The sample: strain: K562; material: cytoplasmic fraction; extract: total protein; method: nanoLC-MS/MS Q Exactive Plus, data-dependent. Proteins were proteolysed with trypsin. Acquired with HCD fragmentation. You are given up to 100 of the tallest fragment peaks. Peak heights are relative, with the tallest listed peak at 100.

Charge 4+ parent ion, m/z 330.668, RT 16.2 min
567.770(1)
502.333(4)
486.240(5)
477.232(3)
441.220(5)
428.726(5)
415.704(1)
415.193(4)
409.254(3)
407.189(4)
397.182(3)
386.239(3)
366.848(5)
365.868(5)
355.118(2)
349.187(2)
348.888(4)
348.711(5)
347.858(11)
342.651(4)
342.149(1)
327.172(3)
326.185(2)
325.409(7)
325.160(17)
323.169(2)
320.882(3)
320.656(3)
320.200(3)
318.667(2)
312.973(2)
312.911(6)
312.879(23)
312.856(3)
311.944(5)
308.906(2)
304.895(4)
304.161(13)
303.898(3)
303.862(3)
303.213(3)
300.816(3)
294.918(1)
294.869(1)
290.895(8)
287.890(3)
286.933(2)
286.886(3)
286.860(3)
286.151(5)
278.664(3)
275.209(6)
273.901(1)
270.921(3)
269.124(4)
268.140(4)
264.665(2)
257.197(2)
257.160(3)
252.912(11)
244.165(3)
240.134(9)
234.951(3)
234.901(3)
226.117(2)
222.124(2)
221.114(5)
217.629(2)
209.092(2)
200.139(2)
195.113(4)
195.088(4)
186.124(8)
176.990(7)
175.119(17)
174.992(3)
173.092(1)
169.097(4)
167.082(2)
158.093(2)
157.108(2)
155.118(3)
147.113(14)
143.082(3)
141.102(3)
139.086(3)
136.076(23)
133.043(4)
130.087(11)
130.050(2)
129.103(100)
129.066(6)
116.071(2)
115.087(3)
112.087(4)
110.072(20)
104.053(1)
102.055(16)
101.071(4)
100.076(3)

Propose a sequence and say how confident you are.
1) GKYDC[Carbamidomethyl]GHVQKK (confidence 99%)

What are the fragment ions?
m/z 147.113: y1 +K
m/z 275.209: y2 +K
m/z 502.333: y4 +VQ
m/z 320.200: y5(2+) +H
m/z 348.711: y6(2+) +G
m/z 428.726: y7(2+) +C[Carbamidomethyl]
m/z 286.151: y7(3+)
m/z 486.240: y8(2+) +D
m/z 567.770: y9(2+) +Y
m/z 186.124: b2 +GK
m/z 349.187: b3 +Y
m/z 129.103: y1-H2O
m/z 130.087: y1-NH3
m/z 257.197: y2-H2O
m/z 386.239: y3-NH3
m/z 477.232: y8-H2O(2+)
m/z 169.097: b2-NH3
m/z 355.118: internal C[Carbamidomethyl]GH
m/z 101.071: imm. Q
m/z 110.072: imm. H
m/z 133.043: imm. C(cam)
m/z 136.076: imm. Y

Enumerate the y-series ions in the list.
y1, y2, y4, y5, y6, y7, y8 and y9.

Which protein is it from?
Small ribosomal subunit protein uS12m (MRPS12, O15235), residues 128 to 138.

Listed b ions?
b2 and b3.

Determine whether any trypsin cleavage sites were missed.
The enzyme failed to cut after K2 and K10, giving a count of 2.